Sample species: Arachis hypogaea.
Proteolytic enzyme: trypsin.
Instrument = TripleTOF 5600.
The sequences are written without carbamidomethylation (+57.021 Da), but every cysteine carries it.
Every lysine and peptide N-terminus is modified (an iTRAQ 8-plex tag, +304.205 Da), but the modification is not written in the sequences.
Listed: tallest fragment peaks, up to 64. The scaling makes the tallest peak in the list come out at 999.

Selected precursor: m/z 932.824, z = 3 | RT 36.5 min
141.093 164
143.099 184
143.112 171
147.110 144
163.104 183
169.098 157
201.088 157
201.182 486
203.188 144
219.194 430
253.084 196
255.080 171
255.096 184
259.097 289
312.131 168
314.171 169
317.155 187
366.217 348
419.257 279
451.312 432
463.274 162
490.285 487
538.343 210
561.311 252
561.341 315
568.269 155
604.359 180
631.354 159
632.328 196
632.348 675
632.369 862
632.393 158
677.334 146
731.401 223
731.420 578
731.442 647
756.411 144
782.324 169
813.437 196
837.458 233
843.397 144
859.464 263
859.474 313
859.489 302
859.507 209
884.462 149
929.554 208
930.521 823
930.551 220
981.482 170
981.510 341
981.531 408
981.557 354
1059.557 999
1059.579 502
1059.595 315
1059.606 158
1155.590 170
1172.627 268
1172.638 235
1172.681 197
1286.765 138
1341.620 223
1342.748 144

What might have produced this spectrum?
NAAAVQAELLGIGESSPAGSMSK [near certain, 99%]

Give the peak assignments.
[(451.312, "y1"), (538.343, "y2"), (756.411, "y4"), (813.437, "y5"), (884.462, "y6"), (981.531, "y7"), (1155.590, "y9"), (419.257, "b1"), (490.285, "b2"), (632.369, "b4"), (731.442, "b5"), (859.489, "b6"), (930.521, "b7"), (1059.579, "b8"), (1172.638, "b9"), (1342.748, "b11")]

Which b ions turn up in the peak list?
b1, b2, b4, b5, b6, b7, b8, b9 and b11.